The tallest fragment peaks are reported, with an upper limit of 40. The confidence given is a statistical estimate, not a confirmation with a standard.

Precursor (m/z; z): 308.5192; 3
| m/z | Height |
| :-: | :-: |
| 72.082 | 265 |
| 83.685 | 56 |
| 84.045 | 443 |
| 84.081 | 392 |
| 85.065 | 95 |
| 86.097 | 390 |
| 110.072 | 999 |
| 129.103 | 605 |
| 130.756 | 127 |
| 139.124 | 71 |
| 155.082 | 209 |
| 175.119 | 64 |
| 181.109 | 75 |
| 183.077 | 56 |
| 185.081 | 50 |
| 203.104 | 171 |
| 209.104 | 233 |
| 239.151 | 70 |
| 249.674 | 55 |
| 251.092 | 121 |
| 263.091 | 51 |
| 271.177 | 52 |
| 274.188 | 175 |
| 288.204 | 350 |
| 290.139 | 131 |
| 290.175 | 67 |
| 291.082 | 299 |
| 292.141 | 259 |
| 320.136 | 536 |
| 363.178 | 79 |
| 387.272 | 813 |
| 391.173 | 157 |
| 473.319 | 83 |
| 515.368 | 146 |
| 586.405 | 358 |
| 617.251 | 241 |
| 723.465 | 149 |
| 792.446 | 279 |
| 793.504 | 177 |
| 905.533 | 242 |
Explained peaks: [(288.204, "y2 +RL"), (387.272, "y3 +V"), (515.368, "y4 +K"), (586.405, "y5 +A"), (723.465, "y6 +H"), (792.446, "b7"), (271.177, "y2-NH3"), (249.674, "y4-NH3++"), (183.077, "b2-H2O"), (320.136, "b3-H2O"), (391.173, "b4-H2O"), (181.109, "internal AH-CO"), (209.104, "internal AH"), (72.082, "immonium V"), (84.045, "immonium E-H2O"), (84.081, "immonium K-NH3"), (86.097, "immonium L/I"), (110.072, "immonium H")]
Likeliest peptide: EAHAKVRL - 99%
Molecular formula: C40H70N14O11; Mass error: +1.0 ppm; Matched intensity: 63%; Protein match: DNA replication licensing factor MCM4 (MCM4, P33991); Taxon: Homo sapiens; Observed mass: 922.536 Da

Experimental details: The sample analysed here came from Homo sapiens. The sample: material: leukemic blasts; clinical group: acute myeloid leukemia; extract: MHC class I peptides. The spectra come from peptides that were not subjected to protease digestion. Source instrument: Q Exactive HF.